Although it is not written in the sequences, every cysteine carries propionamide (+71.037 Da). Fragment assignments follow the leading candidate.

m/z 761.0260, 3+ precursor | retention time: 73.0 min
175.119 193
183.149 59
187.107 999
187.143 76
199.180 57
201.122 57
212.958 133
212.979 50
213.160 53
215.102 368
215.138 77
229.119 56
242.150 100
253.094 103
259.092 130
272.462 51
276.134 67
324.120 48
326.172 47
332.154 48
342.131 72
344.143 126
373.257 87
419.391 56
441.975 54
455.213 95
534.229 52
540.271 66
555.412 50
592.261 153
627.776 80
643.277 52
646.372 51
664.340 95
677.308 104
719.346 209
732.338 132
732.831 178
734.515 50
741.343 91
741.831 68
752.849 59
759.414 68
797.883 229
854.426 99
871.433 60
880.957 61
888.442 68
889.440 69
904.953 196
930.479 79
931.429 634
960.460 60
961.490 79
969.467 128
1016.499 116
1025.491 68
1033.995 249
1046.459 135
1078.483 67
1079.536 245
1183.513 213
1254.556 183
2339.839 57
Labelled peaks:
  175.12 y1
  373.26 y3
  719.35 y6
  931.43 y8
  1046.46 y9
  1183.51 y10
  592.26 y10++
  1254.56 y11
  627.78 y11++
  677.31 y12++
  741.34 y13++
  797.88 y14++
  854.43 y15++
  904.95 y16++
  969.47 y17++
  1034.00 y18++
  215.10 b2
  344.14 b3
  732.34 y13-H2O++
  732.83 y13-NH3++
  960.46 y17-H2O++
  1025.49 y18-NH3++
  187.11 a2
  187.14 internal TL-CO
  201.12 internal VE-CO
  215.14 internal TL
  229.12 internal VE
  242.15 internal LQ
  253.09 internal HD
  259.09 internal EE
What it could be: {"DVEETLLQVAHDPDCGDVVR": "fairly high"}
PTMs: only the fixed ones | Calculated monoisotopic mass: 2280.0692 Da | Bonds covered: 14 of 19 | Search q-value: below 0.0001 | Protein's organism: Bos taurus | Neutral mass: 2280.056 Da | Residues the ladder does not order: D1-V2, P13-D14, C15-D17

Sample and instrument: The sample analysed here came from Bos taurus. Conditions of this sample: strain: German Holstein; material: kidney cortex and medulla; medium: total mixed ration, 15% crude protein. enzyme=trypsin. These spectra were measured on Q Exactive HF.